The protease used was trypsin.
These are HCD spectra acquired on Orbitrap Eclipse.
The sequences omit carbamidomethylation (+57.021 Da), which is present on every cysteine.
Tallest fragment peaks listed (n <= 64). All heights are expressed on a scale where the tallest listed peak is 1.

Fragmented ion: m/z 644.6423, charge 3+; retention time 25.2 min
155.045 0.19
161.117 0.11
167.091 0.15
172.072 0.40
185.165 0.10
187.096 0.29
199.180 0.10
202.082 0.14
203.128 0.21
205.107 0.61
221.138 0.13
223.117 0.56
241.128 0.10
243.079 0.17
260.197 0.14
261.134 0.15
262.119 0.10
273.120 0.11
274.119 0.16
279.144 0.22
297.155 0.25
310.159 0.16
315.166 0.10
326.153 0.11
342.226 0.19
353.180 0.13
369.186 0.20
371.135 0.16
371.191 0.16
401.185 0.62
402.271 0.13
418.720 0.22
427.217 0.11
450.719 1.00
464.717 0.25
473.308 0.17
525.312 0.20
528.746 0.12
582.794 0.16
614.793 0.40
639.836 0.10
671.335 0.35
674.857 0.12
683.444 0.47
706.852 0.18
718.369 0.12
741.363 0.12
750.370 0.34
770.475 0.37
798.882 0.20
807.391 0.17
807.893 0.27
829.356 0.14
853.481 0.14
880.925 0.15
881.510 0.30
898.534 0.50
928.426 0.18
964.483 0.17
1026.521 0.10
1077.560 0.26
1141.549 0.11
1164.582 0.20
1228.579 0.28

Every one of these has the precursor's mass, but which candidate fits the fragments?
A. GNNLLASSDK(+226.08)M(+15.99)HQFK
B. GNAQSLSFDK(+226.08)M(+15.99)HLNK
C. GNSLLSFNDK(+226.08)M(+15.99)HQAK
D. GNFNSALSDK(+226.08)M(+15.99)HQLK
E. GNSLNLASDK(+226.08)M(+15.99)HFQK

The answer is D. Match counts for b and y ions: 2 for A, 2 for B, 2 for C, 12 for D and 2 for E.

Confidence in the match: fairly high, 85%
Other contenders: GNFNSALSDKM(+15.99)HQLK(+226.08) (very low, 5%)
Peaks accounted for under the best match:
614.793  y8^2
172.072  b2
671.335  y9^2
750.370  y11^2
1228.579  y8
807.893  y12^2 13C
1164.582  y8-64
798.882  y12-17^2
525.312  y4
155.045  b2-17
706.852  y10^2
807.391  y12^2
582.794  y8-64^2
880.925  y13^2
260.197  y2
674.857  y10-64^2
718.369  y11-64^2
741.363  y11-18^2
273.120  int(NSA)
1141.549  y7
1026.521  y6